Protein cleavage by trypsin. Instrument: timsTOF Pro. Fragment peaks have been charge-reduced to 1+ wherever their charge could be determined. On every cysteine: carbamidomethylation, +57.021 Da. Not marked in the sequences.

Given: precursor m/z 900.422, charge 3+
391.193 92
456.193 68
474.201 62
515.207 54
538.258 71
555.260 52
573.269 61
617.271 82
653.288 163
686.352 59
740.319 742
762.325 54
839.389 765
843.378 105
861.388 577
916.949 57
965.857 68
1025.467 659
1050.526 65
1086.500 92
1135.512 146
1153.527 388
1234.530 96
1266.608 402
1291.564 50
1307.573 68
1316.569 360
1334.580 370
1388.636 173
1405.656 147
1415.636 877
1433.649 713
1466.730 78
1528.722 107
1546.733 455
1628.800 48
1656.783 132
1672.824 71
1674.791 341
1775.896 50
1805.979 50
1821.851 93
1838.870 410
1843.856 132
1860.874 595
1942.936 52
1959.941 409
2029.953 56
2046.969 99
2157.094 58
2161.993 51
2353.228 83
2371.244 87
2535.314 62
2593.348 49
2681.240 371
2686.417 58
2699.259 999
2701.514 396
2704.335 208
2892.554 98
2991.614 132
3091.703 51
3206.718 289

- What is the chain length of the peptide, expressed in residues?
  The peptide has 23 residues.

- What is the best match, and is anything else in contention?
  SWSHYTVPAGM[Oxidation]TVIQWVSDFSER
Match probability: 99%
Not ruled out: none close

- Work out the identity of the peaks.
  y3	391.193
internal PAGM[Oxidation]T	474.201
y4	538.258
internal PAGM[Oxidation]TV	573.269
b11++	617.271
y5	653.288
y6	740.319
b6	762.325
y7	839.389
b7-H2O	843.378
b7	861.388
y8	1025.467
b10	1086.500
y9-H2O	1135.512
y9	1153.527
y10	1266.608
b12-H2O	1316.569
b12	1334.580
a13	1405.656
b13-H2O	1415.636
b13	1433.649
y12	1466.730
b14-H2O	1528.722
b14	1546.733
b15-H2O	1656.783
b15	1674.791
y16-NH3	1821.851
y16	1838.870
b16-NH3	1843.856
b16	1860.874
b17	1959.941
b18-NH3	2029.953
b18	2046.969
b19	2161.993
p	2699.259